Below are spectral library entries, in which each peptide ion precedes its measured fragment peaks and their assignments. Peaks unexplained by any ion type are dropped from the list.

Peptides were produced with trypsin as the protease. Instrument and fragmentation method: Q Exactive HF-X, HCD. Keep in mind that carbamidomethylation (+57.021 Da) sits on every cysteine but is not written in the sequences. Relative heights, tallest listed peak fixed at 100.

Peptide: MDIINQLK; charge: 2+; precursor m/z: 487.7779
101.073	8	immonium Q
104.055	96	immonium M
129.104	24	y1-H2O
130.088	12	y1-NH3
147.115	28	y1
199.183	17	int(II-CO)
219.083	42	a2
227.178	7	int(II)
228.138	9	int(IN)
242.154	6	int(QL)
243.113	17	int(NQ)
247.078	100	b2
260.200	24	y2
342.208	5	int(DII)
356.199	25	int(INQ)
360.164	24	b3
370.249	6	y3-H2O
371.233	9	y3-NH3
388.259	12	y3
456.254	4	int(DIIN)
469.284	13	int(IINQ)
485.276	12	y4-NH3
502.306	68	y4
598.364	6	y5-NH3
615.391	88	y5
711.446	5	y6-NH3
728.476	68	y6
826.473	4	y7-NH3
843.506	90	y7
Probability correct: 0.99

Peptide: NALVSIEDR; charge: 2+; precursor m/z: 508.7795
158.095	42	a2
175.122	52	y1
186.090	35	b2
299.176	42	b3
619.312	100	y5
718.383	69	y6
831.476	59	y7
Probability correct: 0.98

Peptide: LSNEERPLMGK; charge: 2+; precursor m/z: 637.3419
104.055	8	immonium M
129.104	54	y1-H2O
130.088	21	y1-NH3
147.115	40	y1
173.131	32	a2
186.126	19	y2-H2O
201.126	31	b2
202.086	7	int(SN)
204.137	76	y2
244.096	8	int(NE)
297.161	7	b3-H2O
335.179	30	y3
444.213	7	b4
528.765	8	y9-NH3^2
537.282	48	y9^2
545.321	22	y5
571.793	8	y10-H2O^2
580.799	100	y10^2
628.341	28	p-H2O^2
628.832	22	p-NH3^2
701.425	20	y6
729.363	22	b6
826.417	7	b7
830.466	32	y7
911.504	10	a8
939.503	23	b8
959.510	24	y8
1042.549	13	a9
1056.528	10	y9-NH3
1070.543	38	b9
1073.555	43	y9
1127.568	18	b10
1143.556	7	y10-NH3
1160.589	33	y10
Probability correct: 0.99

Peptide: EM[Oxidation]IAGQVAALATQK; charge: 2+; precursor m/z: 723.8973
129.104	28	y1-H2O
130.088	10	y1-NH3
147.115	25	y1
185.131	11	int(IA)
186.090	8	int(GQ)
213.090	19	b2-CH4SO
257.127	9	int(AGQ)
258.149	11	y2-NH3
259.079	94	b2-H2O
275.176	11	y2
277.089	100	b2
372.164	82	b3-H2O
376.224	33	y3
390.173	34	b3
429.253	8	y4-H2O
443.200	37	b4-H2O
447.263	39	y4
500.223	14	b5-H2O
560.351	27	y5
628.279	9	b6-H2O
631.387	29	y6
702.429	60	y7
727.353	15	b7-H2O
801.493	43	y8
929.551	15	y9
969.557	11	y10-NH3
986.580	91	y10
1057.615	67	y11
1170.700	32	y12
Probability correct: 0.99